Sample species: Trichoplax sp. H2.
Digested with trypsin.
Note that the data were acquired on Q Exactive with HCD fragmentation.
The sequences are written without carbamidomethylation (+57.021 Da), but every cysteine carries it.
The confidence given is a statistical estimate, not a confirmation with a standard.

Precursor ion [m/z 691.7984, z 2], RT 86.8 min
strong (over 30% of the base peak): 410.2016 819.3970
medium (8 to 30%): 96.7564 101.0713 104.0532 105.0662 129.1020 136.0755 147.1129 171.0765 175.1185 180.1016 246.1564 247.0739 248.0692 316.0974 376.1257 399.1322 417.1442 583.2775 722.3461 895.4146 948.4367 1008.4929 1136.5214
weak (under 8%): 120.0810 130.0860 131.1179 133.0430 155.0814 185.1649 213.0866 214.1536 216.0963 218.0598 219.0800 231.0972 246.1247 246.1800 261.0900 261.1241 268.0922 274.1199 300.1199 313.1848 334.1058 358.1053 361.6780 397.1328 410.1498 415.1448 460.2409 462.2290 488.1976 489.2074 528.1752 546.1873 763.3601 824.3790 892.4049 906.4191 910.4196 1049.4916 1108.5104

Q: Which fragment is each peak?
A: y1 = 175.1185, y2 = 246.1564, y4 = 462.2290, y6 = 722.3461, y6^2+ = 361.6780, y7 = 819.3970, y7^2+ = 410.2016, y8 = 948.4367, y9 = 1049.4916, y10 = 1136.5214, b2 = 247.0739, b3 = 334.1058, b3-H2O = 316.0974, b4-H2O = 417.1442, b5-H2O = 546.1873, a2 = 219.0800, int. TE-H2O = 213.0866, int. TE = 231.0972, int. PY = 261.1241, Imm-M = 104.0532, Imm-Y = 136.0755

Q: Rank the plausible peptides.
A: MDSTEPPYSEAR (high, 99%)

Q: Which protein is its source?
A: Elongation factor 1-alpha (ef1a, Q7YTV4, Trichoplax adhaerens), residues 155 to 166; number of other genes with the same peptide: 1.

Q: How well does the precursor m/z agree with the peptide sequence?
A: From the calculated m/z, 691.7983, an error of +0.2 ppm follows.

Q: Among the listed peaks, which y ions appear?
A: y1, y2, y4, y6, y7, y8, y9 and y10.

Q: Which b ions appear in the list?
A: b2 and b3.